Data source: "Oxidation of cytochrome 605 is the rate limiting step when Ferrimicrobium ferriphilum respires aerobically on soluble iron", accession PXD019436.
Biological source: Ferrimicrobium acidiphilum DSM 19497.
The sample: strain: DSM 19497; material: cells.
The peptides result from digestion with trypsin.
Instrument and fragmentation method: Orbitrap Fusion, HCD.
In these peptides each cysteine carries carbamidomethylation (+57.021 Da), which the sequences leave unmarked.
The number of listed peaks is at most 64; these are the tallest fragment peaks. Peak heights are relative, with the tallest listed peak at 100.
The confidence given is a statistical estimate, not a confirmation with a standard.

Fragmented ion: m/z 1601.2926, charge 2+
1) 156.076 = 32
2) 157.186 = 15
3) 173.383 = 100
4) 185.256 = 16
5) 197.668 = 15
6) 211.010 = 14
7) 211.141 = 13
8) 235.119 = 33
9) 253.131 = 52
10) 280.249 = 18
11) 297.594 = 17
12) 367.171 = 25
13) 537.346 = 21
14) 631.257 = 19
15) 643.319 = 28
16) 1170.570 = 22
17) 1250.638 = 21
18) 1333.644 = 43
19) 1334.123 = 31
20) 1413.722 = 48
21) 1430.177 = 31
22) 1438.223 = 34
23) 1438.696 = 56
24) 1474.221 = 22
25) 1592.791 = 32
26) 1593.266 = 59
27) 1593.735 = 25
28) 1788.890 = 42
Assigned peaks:
156.08: y1
253.13: y2
367.17: y3
643.32: y5
1170.57: y10
1788.89: y16
1438.22: y26 2+
537.35: b6
1250.64: b13
1413.72: b14
235.12: y2-H2O
1592.79: precursor-NH3 2+
Best hit: VGVAPLPTFSGHSYPGYSTIGGWNLYINPH
ID confidence: very likely, 90%
Mods: none
Molecular formula: C151H213N37O41
Calculated monoisotopic mass: 3200.5720 Da
Share of listed intensity explained: 44%
Cleavages seen: 9 of 29
Source protein: Putative ABC transporter-binding protein (FEAC_27220, A0A0D8FQH5)
Protein positions: 308-337
Species: Ferrimicrobium acidiphilum
Measured neutral mass: 3200.571 Da
Peptide ends: one end was not made by the enzyme